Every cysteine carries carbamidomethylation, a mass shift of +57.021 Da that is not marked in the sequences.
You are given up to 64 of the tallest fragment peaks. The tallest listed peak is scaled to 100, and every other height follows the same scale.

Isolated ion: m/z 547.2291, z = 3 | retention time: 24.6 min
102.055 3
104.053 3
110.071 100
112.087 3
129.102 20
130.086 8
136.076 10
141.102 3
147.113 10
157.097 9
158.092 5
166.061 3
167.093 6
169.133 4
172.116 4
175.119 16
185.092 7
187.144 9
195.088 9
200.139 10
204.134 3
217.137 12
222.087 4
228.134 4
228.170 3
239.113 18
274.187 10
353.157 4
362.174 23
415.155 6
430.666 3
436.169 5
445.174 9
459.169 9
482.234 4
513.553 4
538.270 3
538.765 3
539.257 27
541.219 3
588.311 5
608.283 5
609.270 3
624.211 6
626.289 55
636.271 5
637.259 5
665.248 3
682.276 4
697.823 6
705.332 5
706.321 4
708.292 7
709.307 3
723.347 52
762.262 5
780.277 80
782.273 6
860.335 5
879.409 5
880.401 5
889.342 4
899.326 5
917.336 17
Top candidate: [Formyl]-DRDYSDHPSGGSYR (85%)
Matched intensity: 66% | Backbone bonds with an ion: 8 of 13 | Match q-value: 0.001
Peak labels:
imm(H): 110.071
b6+: 780.277
y6+: 626.289
y7+: 723.347
y5+: 539.257
y7++: 362.174
b7+: 917.336
y1+: 175.119
imm(Y): 136.076
int(PS-CO): 157.097
b7++: 459.169
int(PS): 185.092
b3+: 415.155
a5+: 637.259
b7-H2O+: 899.326
y1-NH3+: 158.092
y6-H2O+: 608.283
y7-H2O+: 705.332
b6-H2O+: 762.262
y7-NH3+: 706.321
a7+: 889.342
y4+: 482.234
precursor-H2O+++: 541.219
b5+: 665.248
imm(R-NH3): 112.087

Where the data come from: Biological source: Homo sapiens. Conditions of this sample: strain: VCaP; material: prostate cancer cell line. Enzymatic digestion was performed using trypsin. Instrument: Q Exactive Plus (fragmentation by HCD).